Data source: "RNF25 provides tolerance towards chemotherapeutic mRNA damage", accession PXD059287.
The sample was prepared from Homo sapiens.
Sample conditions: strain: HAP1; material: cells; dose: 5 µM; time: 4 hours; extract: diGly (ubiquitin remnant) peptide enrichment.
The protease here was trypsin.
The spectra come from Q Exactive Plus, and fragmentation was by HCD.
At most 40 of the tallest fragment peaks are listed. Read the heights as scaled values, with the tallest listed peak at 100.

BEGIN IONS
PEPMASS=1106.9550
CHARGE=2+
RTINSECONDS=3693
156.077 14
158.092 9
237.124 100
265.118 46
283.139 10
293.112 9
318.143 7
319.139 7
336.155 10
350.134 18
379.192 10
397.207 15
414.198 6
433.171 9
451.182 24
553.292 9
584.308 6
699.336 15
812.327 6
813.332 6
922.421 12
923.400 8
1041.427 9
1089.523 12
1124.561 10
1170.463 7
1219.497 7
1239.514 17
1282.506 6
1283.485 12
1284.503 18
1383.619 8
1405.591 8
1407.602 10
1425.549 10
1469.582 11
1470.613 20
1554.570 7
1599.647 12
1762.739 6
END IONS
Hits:
* TYADYESVNEC[+125.0477]M[+15.9949]EGVC[+125.0477]K[+6.0201] [90%]
From protein: Enhancer of rudimentary homolog (ERH, P84090); Location: 18-34; Neutral mass: 2211.895 Da
What each peak is: a2 at 237.124, b2 at 265.118, YE internal at 293.112, b3-H2O at 318.143, b3 at 336.155, YAD internal at 350.134, b4-H2O at 433.171, b4 at 451.182, y7 at 1041.427, y8 at 1170.463, y9 at 1284.503, y11 at 1470.613, y12 at 1599.647, y13 at 1762.739